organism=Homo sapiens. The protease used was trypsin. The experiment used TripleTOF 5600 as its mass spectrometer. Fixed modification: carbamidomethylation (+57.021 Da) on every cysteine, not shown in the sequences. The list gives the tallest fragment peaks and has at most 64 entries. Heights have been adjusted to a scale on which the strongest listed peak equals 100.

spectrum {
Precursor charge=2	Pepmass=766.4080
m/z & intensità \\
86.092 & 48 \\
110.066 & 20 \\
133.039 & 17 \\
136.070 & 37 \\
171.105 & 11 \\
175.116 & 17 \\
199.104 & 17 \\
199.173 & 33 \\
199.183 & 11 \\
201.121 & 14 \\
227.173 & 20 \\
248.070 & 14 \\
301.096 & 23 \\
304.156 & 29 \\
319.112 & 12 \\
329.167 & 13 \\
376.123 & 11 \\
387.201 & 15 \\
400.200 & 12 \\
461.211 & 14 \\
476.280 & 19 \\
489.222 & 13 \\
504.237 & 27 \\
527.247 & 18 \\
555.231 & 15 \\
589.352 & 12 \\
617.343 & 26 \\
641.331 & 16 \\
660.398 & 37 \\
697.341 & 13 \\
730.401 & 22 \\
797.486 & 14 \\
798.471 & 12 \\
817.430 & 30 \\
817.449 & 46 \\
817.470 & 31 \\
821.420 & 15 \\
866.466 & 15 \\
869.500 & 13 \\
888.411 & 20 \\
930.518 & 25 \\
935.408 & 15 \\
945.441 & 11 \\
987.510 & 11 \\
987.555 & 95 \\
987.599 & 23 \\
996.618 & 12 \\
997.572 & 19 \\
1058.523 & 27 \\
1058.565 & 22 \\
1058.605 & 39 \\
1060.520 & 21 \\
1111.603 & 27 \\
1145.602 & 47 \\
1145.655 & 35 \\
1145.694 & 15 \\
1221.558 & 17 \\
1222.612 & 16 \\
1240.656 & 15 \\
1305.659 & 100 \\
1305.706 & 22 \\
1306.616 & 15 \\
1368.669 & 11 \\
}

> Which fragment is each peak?
175.12 is y1 +R; 304.16 is y2 +E; 504.24 is y4 +AE; 730.40 is y6 +LL; 817.45 is y7 +S; 930.52 is y8 +L; 987.56 is y9 +G; 1058.57 is y10 +A; 1145.60 is y11 +S; 1305.66 is y12 +C; 227.17 is b2 +II; 387.20 is b3 +C; 199.18 is a2; 376.12 is int(CSAG); 86.09 is imm(L/I)

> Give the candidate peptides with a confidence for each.
  IICSAGLSLLAEER, confident

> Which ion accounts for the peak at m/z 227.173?
The signal at m/z 227.173 is annotated b2: the first 2 residues (II), charge 1+.

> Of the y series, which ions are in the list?
y1, y2, y4, y6, y7, y8, y9, y10, y11 and y12.

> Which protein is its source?
N-terminal Xaa-Pro-Lys N-methyltransferase 1 (NTMT1, Q9BV86), residues 193 to 206.